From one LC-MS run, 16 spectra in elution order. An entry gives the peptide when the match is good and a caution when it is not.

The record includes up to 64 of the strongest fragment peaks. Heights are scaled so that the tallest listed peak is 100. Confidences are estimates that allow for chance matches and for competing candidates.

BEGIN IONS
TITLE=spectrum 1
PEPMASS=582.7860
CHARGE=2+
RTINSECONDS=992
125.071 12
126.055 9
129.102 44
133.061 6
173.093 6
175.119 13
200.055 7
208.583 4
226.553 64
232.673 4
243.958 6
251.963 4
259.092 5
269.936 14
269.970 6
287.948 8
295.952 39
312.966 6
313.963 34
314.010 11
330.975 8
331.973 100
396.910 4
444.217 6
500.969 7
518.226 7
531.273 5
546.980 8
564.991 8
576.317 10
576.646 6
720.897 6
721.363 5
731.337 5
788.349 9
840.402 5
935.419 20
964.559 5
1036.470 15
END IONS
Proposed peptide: KTFGTADGRPD - 0.90
Theoretical neutral mass: 1163.5571 Da
Precursor mass error: +0.3 ppm
Protein match: ABC-type dipeptide transport system, periplasmic component (Ferpe_0409, H9UAK6)
Position in protein: 350-360
What each peak is: 444.217: y4 | 721.363: b7 | 731.337: y7 | 788.349: y8 | 935.419: y9 | 1036.470: y10

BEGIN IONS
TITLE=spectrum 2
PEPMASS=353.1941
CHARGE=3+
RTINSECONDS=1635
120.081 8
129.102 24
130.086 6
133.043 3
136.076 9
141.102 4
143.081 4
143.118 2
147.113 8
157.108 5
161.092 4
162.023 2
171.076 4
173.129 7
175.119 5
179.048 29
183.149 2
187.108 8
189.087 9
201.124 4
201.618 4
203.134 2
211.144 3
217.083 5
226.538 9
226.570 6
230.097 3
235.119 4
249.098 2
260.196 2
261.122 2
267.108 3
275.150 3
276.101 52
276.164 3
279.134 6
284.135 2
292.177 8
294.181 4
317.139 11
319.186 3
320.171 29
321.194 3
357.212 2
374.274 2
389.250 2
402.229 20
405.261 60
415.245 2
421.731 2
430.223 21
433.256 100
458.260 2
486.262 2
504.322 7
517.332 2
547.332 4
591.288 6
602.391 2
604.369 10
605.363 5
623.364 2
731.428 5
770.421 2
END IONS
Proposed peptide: STVEHPLFK - 0.90
Theoretical neutral mass: 1056.5604 Da
Precursor mass error: +0.1 ppm
Protein match: Response regulator containing a CheY-like receiver domain and an HD-GYP domain (Ferpe_1933, H9UEN9)
Position in protein: 372-380
What each peak is: 120.081: F immonium | 129.102: y1-H2O | 130.086: y1-NH3 | 147.113: y1 | 161.092: a2 | 171.076: b2-H2O | 189.087: b2 | 294.181: y2 | 321.194: y5++ | 504.322: y4 | 770.421: y6

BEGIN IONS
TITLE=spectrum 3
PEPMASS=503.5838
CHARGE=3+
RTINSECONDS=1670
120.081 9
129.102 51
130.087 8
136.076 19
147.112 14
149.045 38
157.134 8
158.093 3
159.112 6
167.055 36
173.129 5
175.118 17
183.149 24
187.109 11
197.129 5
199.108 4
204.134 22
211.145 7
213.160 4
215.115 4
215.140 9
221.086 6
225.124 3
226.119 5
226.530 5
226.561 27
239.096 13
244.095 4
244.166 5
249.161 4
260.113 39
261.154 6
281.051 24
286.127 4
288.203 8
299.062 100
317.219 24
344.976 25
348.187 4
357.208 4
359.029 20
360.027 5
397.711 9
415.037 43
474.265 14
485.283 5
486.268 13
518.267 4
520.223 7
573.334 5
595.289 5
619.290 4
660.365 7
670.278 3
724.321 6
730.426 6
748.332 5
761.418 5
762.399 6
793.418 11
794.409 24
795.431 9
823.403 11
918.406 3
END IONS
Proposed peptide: RM(+15.99)SEVETSVGEIR - 0.90
Theoretical neutral mass: 1507.7301 Da
Precursor mass error: -0.3 ppm
Protein match: Methyl-accepting chemotaxis protein (Ferpe_0367, H9UAG4)
Position in protein: 446-458
What each peak is: 158.093: y1-NH3 | 175.118: y1 | 288.203: y2 | 474.265: y4 | 486.268: y9-H2O++ | 520.223: b4 | 573.334: y5 | 619.290: b5 | 660.365: y6 | 748.332: b6 | 761.418: y7 | 918.406: b8-H2O

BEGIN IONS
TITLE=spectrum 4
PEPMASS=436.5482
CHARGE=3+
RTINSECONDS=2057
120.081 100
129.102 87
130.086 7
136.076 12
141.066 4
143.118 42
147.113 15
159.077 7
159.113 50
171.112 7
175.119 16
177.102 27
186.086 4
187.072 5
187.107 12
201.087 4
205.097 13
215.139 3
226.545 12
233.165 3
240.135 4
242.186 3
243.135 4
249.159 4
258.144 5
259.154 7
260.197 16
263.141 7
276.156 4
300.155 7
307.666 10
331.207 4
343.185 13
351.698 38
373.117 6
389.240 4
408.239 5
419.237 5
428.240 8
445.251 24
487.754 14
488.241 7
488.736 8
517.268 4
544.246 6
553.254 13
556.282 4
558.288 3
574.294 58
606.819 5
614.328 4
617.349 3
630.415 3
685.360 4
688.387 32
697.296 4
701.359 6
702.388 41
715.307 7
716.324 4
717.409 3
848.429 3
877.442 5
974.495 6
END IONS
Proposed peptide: FGEPC(+57.02)DVKDIK - 0.90
Theoretical neutral mass: 1306.6227 Da
Precursor mass error: +0.0 ppm
Protein match: AICAR transformylase/IMP cyclohydrolase PurH (Ferpe_1967, H9UES2)
Position in protein: 189-199
What each peak is: 120.081: F immonium | 129.102: y1-H2O | 130.086: y1-NH3 | 147.113: y1 | 177.102: a2 | 205.097: b2 | 242.186: y2-H2O | 260.197: y2 | 373.117: internal PC(+57.02)D | 487.754: y8++ | 715.307: internal PC(+57.02)DVKD | 717.409: y6 | 877.442: y7 | 974.495: y8

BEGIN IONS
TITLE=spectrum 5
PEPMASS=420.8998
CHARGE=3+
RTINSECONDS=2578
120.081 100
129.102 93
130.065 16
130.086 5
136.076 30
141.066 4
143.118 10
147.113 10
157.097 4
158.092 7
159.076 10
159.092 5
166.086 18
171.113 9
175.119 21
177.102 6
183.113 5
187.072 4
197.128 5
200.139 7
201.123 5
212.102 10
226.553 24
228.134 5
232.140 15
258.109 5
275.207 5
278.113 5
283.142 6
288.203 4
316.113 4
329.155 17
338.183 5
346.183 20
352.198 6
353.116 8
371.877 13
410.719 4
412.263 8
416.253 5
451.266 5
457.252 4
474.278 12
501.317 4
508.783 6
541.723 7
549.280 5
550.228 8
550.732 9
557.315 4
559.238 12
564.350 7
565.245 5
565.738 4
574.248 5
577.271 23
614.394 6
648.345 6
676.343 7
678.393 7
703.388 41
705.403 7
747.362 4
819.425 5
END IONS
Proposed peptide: FPNAKPW(+3.99)QIR - 0.70
What each peak is: 120.081: F immonium | 158.092: y1-NH3 | 159.092: W immonium | 175.119: y1 | 283.142: internal PNA | 288.203: y2 | 352.198: y5++ | 371.877: y9+++ | 508.783: y8++ | 557.315: y9++ | 703.388: y5

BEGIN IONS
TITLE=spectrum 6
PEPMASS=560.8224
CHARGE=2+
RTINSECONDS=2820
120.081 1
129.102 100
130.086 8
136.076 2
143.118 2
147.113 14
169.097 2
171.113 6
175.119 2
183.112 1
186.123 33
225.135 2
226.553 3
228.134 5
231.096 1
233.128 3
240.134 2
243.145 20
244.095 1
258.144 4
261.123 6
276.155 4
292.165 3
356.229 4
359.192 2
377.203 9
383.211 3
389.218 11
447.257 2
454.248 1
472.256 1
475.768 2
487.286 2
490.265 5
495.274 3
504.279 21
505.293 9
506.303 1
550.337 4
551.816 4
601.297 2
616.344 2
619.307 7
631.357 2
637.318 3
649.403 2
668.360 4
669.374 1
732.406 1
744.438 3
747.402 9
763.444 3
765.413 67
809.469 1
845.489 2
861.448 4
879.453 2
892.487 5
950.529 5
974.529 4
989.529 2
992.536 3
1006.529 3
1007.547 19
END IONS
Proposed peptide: IGGKPYKTEK - 0.99
Theoretical neutral mass: 1119.6288 Da
Precursor mass error: +1.3 ppm
Protein match: L-glutamate gamma-semialdehyde dehydrogenase (Ferpe_1995, H9UEV0)
Position in protein: 49-58
What each peak is: 129.102: y1-H2O | 130.086: y1-NH3 | 136.076: Y immonium | 143.118: a2 | 147.113: y1 | 171.113: b2 | 186.123: internal GK | 228.134: b3 | 231.096: internal TE | 233.128: internal PY-CO | 243.145: internal GGK | 258.144: y2-H2O | 261.123: internal PY | 276.155: y2 | 292.165: internal YK | 356.229: b4 | 359.192: y3-H2O | 377.203: y3 | 383.211: y6++ | 389.218: internal KPY | 447.257: y7++ | 475.768: y8++ | 487.286: y4-H2O | 490.265: internal PYKT | 495.274: y9-H2O++ | 504.279: y9++ | 505.293: y4 | 551.816: precursor-H2O++ | 616.344: b6 | 619.307: internal PYKTE | 668.360: y5 | 744.438: b7 | 747.402: y6-H2O | 765.413: y6 | 845.489: b8 | 950.529: y8 | 974.529: b9 | 1007.547: y9

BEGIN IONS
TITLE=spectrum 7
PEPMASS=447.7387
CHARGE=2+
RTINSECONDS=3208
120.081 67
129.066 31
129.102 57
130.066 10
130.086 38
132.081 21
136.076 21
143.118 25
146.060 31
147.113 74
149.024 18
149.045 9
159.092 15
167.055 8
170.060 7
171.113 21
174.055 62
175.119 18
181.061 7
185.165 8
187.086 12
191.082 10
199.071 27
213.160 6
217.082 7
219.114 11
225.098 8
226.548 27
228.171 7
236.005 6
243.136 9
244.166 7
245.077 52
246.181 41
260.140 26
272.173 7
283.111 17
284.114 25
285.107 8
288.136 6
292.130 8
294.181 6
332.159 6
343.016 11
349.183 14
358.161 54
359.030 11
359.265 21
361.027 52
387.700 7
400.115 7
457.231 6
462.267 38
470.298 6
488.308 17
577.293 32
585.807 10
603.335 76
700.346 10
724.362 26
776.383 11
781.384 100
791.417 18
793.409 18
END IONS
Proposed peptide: IGFDISSR - 0.99
Theoretical neutral mass: 893.4607 Da
Precursor mass error: +2.4 ppm
Protein match: Adenylosuccinate synthetase (purA, H9UDX1)
Position in protein: 88-95
What each peak is: 120.081: F immonium | 143.118: a2 | 171.113: b2 | 175.119: y1 | 332.159: y3-NH3 | 349.183: y3 | 462.267: y4 | 577.293: y5 | 724.362: y6 | 781.384: y7

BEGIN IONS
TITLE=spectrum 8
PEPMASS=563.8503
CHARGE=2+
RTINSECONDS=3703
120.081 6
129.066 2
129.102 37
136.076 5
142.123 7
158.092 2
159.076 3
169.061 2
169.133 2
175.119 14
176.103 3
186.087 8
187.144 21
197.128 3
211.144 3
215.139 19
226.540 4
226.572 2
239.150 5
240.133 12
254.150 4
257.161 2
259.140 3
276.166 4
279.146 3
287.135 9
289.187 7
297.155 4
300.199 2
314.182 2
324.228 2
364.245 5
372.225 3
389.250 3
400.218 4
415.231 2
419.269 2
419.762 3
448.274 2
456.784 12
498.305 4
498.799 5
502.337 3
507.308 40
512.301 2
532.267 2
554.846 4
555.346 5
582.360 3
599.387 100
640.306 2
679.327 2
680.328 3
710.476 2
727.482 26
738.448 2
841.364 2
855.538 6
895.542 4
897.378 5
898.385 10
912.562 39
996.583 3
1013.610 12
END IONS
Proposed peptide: ITGQKPLITR - 0.99
Theoretical neutral mass: 1125.6870 Da
Precursor mass error: -0.8 ppm
Protein match: Large ribosomal subunit protein uL5 (rplE, H9UD85)
Position in protein: 64-73
What each peak is: 158.092: y1-NH3 | 159.076: internal TG | 175.119: y1 | 186.087: internal GQ | 187.144: a2 | 197.128: b2-H2O | 211.144: internal PL | 215.139: b2 | 254.150: b3-H2O | 257.161: internal QK | 259.140: y2-NH3 | 276.166: y2 | 287.135: internal TGQ | 300.199: y5++ | 314.182: internal GQK | 324.228: internal PLI | 364.245: y6++ | 372.225: y3-NH3 | 389.250: y3 | 400.218: b4 | 415.231: internal TGQK | 419.269: y7-H2O++ | 419.762: y7-NH3++ | 448.274: y8-NH3++ | 456.784: y8++ | 498.305: y9-H2O++ | 498.799: y9-NH3++ | 502.337: y4 | 507.308: y9++ | 554.846: precursor-H2O++ | 555.346: precursor-H2O++ M+1 | 582.360: y5-NH3 | 599.387: y5 | 727.482: y6 | 738.448: b7 | 855.538: y7 | 895.542: y8-NH3 | 912.562: y8 | 996.583: y9-NH3 | 1013.610: y9

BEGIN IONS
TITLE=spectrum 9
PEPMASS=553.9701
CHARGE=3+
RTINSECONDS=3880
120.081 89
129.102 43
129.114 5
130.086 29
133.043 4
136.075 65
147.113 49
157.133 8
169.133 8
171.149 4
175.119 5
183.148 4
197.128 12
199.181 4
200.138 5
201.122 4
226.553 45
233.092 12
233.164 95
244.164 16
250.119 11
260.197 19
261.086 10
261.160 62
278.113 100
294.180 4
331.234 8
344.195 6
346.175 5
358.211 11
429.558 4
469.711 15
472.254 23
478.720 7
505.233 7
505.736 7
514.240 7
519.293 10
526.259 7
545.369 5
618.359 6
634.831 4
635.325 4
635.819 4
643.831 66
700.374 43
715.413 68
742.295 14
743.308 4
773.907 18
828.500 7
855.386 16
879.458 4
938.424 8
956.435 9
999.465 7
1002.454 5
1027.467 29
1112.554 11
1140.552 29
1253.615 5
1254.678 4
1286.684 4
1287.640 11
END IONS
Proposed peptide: LFIPERDEDLTAIK - 0.99
Theoretical neutral mass: 1658.8879 Da
Precursor mass error: +0.3 ppm
Protein match: 6-phosphofructokinase (Ferpe_1765, H9UE75)
Position in protein: 72-85
What each peak is: 120.081: F immonium | 129.102: y1-H2O | 129.114: R immonium | 130.086: y1-NH3 | 147.113: y1 | 233.164: a2 | 260.197: y2 | 261.160: b2 | 331.234: y3 | 358.211: internal FIP | 429.558: y11+++ | 545.369: y5 | 634.831: y11-H2O++ | 635.325: y11-NH3++ | 643.831: y11++ | 700.374: y12++ | 742.295: internal PERDED | 773.907: y13++

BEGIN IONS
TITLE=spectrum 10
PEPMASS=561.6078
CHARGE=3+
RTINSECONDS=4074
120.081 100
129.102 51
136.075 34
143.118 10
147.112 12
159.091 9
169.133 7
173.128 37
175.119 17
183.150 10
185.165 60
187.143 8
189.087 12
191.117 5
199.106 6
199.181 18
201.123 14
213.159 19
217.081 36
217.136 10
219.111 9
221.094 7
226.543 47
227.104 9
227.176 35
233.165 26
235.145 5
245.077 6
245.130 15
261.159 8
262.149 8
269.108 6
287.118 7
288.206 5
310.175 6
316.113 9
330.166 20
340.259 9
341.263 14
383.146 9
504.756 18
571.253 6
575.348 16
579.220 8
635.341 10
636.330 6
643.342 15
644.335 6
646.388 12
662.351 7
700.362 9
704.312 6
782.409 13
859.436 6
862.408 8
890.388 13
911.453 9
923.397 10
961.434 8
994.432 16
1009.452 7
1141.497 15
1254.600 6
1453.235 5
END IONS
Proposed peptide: VLSELFASEKYEHM - 0.95
Theoretical neutral mass: 1681.8022 Da
Precursor mass error: -0.3 ppm
Protein match: AICAR transformylase/IMP cyclohydrolase PurH (Ferpe_1480, H9UDF6)
Position in protein: 189-202
What each peak is: 120.081: F immonium | 136.075: Y immonium | 185.165: a2 | 213.159: b2 | 269.108: y2-H2O | 287.118: y2 | 330.166: internal LSE | 571.253: y9++ | 579.220: y4 | 923.397: y7 | 994.432: y8 | 1141.497: y9 | 1254.600: y10

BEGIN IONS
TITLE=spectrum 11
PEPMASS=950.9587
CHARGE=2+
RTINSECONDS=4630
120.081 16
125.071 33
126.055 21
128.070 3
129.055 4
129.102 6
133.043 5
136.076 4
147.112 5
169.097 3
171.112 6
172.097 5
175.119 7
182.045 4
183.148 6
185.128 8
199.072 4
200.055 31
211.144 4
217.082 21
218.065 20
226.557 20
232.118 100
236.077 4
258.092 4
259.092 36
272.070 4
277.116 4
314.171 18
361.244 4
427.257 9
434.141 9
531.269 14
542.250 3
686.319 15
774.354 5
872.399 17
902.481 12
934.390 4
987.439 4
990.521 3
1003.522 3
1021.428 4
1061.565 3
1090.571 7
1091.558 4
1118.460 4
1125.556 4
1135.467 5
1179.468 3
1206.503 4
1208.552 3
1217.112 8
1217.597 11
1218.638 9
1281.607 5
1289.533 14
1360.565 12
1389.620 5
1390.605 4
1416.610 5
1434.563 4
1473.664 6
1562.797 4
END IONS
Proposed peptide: IAEIIAGNMDWPGNNER as its M+1 isotope - 0.99
Theoretical neutral mass: 1898.8945 Da
Protein match: CotH protein (Ferpe_1819, H9UEC7)
Position in protein: 360-376
What each peak is: 175.119: y1 | 185.128: b2 | 314.171: b3 | 427.257: b4 | 686.319: y6 | 872.399: y7 | 987.439: y8 | 1118.460: y9 | 1289.533: y11 | 1360.565: y12 | 1473.664: y13

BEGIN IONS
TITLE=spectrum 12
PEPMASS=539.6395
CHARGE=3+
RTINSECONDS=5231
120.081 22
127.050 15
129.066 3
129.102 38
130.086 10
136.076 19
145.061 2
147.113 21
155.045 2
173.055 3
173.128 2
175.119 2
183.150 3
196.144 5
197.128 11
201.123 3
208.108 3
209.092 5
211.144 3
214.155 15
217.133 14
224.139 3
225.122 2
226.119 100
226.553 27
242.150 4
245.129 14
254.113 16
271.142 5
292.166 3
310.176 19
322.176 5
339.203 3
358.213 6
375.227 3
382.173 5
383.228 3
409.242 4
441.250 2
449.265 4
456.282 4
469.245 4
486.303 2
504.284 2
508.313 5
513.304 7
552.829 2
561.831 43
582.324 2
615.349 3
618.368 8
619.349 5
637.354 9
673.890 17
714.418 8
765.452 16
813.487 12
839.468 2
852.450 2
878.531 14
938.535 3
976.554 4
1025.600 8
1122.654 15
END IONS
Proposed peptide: D(-18.01)GVQLPFLKEVVYK - 0.80
What each peak is: 120.081: F immonium | 127.050: a2 | 129.102: y1-H2O | 130.086: y1-NH3 | 136.076: Y immonium | 147.113: y1 | 155.045: b2 | 183.150: internal LP-CO | 211.144: internal LP | 214.155: internal QL-CO | 217.133: internal PF-CO | 226.119: a3 | 242.150: internal QL | 245.129: internal PF | 254.113: b3 | 292.166: y2-H2O | 310.176: y2 | 339.203: internal QLP | 358.213: internal LPF | 382.173: b4 | 383.228: y6++ | 409.242: y3 | 456.282: internal KEVV | 486.303: internal PFLK | 508.313: y4 | 513.304: y8++ | 552.829: y9-H2O++ | 561.831: y9++ | 615.349: internal PFLKE | 618.368: y10++ | 619.349: y5-H2O | 637.354: y5 | 673.890: y11-NH3++ | 714.418: internal PFLKEV | 765.452: y6 | 878.531: y7 | 1025.600: y8 | 1122.654: y9

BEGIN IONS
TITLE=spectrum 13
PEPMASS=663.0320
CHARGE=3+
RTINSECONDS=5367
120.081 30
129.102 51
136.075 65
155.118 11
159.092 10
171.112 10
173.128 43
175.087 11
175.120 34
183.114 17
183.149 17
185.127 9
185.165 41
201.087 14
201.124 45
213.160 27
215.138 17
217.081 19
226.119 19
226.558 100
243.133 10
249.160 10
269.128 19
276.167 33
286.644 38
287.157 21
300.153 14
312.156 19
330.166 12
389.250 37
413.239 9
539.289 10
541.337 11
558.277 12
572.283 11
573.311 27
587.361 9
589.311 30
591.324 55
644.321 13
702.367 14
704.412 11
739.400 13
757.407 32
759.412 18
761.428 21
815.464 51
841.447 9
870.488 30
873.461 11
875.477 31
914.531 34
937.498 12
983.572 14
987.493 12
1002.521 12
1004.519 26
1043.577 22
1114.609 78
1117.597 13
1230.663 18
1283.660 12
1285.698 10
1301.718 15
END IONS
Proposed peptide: LSELDKALLENGIW(+15.99)ITR - 0.90
Theoretical neutral mass: 1986.0786 Da
Precursor mass error: -2.2 ppm
Protein match: Fibronectin type-III domain-containing protein (Ferpe_1845, H9UEF3)
Position in protein: 78-94
What each peak is: 159.092: W immonium | 171.112: internal GI | 173.128: a2 | 175.120: y1 | 183.114: b2-H2O | 185.127: internal AL | 201.124: b2 | 215.138: internal IT | 217.081: internal SE | 243.133: internal EL | 276.167: y2 | 287.157: y4-H2O++ | 312.156: b3-H2O | 330.166: b3 | 389.250: y3 | 558.277: b5 | 573.311: y4-H2O | 591.324: y4 | 704.412: y5 | 739.400: b7-H2O | 757.407: b7 | 761.428: y6 | 870.488: b8 | 875.477: y7 | 937.498: y16++ | 983.572: b9 | 987.493: y8-NH3 | 1004.519: y8 | 1117.597: y9 | 1230.663: y10 | 1283.660: b12 | 1301.718: y11

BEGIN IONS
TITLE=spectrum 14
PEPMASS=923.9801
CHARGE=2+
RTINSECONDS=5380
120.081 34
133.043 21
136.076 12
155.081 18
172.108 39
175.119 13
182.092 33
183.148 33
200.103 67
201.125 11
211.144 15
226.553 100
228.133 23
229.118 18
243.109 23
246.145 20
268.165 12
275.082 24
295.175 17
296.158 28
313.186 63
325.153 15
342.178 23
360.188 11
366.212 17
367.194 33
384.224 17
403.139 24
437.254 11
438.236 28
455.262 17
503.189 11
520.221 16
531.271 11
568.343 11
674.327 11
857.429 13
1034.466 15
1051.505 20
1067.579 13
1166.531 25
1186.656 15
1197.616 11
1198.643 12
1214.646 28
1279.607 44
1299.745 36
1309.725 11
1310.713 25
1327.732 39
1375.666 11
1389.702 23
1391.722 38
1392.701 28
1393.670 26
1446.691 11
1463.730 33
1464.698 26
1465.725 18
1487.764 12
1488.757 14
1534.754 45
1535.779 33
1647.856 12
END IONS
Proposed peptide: QAIAALIDRDFIC(+57.02)NQV - 0.50; alternatively QALAALIDRDFIC(+57.02)NQV - 0.50
The sequence fits with Ile and with Leu.
What each peak is, assuming the first: 120.081: F immonium | 133.043: C(cam) immonium | 172.108: a2 | 182.092: b2-H2O | 200.103: b2 | 228.133: y2-H2O | 229.118: y2-NH3 | 243.109: internal NQ | 246.145: y2 | 275.082: internal C(+57.02)N | 295.175: b3-H2O | 296.158: b3-NH3 | 313.186: b3 | 342.178: y3-H2O | 360.188: y3 | 366.212: b4-H2O | 367.194: b4-NH3 | 384.224: b4 | 403.139: internal C(+57.02)NQ | 437.254: b5-H2O | 438.236: b5-NH3 | 455.262: b5 | 503.189: y4-NH3 | 520.221: y4 | 568.343: b6 | 1034.466: y8-NH3 | 1051.505: y8 | 1067.579: b10 | 1166.531: y9 | 1186.656: a11 | 1197.616: b11-NH3 | 1214.646: b11 | 1279.607: y10 | 1299.745: a12 | 1309.725: b12-H2O | 1310.713: b12-NH3 | 1327.732: b12 | 1375.666: y11-NH3 | 1392.701: y11 | 1446.691: y12-NH3 | 1463.730: y12 | 1487.764: b13 | 1488.757: b13 M+1 | 1534.754: y13 | 1647.856: y14

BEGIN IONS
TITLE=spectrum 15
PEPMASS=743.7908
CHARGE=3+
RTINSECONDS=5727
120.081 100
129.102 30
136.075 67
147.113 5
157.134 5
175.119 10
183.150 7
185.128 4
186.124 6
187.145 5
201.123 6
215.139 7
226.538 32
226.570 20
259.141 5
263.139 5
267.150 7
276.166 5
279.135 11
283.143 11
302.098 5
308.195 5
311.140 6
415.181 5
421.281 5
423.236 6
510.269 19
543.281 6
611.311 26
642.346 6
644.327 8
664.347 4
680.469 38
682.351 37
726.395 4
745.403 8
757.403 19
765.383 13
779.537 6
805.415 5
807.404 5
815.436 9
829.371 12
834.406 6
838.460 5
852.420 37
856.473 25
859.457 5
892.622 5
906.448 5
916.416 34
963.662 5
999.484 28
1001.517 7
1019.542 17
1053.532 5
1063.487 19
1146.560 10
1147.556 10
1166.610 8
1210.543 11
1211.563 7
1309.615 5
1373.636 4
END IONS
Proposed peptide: GKPTVINNVETLALVPPIILK - 0.80
What each peak is: 129.102: y1-H2O | 147.113: y1 | 186.124: b2 | 187.145: y3++ | 680.469: y6 | 779.537: y7 | 892.622: y8 | 963.662: y9

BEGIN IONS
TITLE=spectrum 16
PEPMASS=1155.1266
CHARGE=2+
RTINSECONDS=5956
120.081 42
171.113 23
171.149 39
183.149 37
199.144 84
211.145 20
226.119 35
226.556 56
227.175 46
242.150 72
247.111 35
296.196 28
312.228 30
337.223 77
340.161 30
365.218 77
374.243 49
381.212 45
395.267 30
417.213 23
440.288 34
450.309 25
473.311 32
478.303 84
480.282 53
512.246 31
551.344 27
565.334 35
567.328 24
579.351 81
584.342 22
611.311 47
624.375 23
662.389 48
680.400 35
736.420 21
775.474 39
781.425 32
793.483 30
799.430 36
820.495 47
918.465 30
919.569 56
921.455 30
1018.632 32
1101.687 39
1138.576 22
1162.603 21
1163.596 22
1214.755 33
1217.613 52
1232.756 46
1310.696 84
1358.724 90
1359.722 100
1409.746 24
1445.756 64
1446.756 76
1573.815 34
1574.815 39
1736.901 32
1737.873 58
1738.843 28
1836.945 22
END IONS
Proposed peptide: LLFVVYQSPVGAIWVNEAFR as its M+1 isotope - 0.80; alternatively LLFVVYQ(+0.98)SPVGAIWVNEAFR - 0.10
The 1 Da shift has two readings: isotope or deamidation.
Protein match: Uncharacterized protein involved in the oxidation of intracellular sulfur (Ferpe_0828, H9UBQ1)
Position in protein: 8-27
What each peak is, assuming the first: 120.081: F immonium | 227.175: b2 | 374.243: b3 | 473.311: b4 | 918.465: y16++ | 921.455: y7 | 1162.603: y10 | 1358.724: y12 | 1359.722: y12 M+1 | 1445.756: y13 | 1446.756: y13 M+1 | 1573.815: y14 | 1574.815: y14 M+1

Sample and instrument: organism=Fervidobacterium pennivorans DSM 9078. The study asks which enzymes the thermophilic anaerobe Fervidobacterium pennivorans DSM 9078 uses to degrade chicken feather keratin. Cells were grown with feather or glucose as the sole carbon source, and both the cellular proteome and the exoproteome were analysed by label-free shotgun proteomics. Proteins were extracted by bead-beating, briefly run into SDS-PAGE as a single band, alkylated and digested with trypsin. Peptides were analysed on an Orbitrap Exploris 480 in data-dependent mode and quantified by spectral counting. The proteins were cleaved with trypsin. What were the spectra measured on? Orbitrap Exploris 480.